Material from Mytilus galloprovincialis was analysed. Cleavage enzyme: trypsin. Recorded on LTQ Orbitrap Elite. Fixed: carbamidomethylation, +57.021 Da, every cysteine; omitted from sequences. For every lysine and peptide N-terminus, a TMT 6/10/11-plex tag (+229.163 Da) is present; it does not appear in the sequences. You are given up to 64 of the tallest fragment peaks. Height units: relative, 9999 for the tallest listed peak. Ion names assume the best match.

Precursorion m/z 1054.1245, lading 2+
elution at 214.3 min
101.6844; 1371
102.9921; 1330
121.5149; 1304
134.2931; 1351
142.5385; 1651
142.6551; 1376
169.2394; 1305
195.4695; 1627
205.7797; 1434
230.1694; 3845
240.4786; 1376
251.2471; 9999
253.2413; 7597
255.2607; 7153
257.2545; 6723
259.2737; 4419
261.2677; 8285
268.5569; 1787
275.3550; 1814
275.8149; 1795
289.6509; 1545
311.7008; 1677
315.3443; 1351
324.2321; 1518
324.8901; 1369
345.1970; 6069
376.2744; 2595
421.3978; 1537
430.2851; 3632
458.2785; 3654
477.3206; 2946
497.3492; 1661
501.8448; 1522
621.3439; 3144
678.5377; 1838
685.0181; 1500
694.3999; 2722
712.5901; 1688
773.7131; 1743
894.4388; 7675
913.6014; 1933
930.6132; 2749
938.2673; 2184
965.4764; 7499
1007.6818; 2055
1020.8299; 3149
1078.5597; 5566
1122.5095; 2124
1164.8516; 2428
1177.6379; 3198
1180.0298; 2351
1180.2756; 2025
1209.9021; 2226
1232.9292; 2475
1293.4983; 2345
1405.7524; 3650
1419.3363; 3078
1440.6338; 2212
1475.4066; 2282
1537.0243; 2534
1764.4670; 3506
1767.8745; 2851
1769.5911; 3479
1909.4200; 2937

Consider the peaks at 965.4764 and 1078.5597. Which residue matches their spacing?
Gap of 113.0833 observed, consistent with residue mass 113.0841 for leucine or isoleucine (L/I).

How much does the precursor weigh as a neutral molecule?
By the relation M = (m/z − 1.00728) × 2, M is 2106.234 Da.

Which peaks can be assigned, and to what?
ion	m/z
y1	376.2744
y2	477.3206
y6	930.6132
b1	345.1970
b2	458.2785
b3	621.3439
b6	894.4388
b7	965.4764
b8	1078.5597
b9	1177.6379
a2	430.2851
whole tag	230.1694

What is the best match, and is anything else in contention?
DIYTGDAIVLNLITK
Confidence: 0.99

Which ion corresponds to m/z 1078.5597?
For m/z 1078.5597, the assignment is b8: the first 8 residues (DIYTGDAI), charge 1+.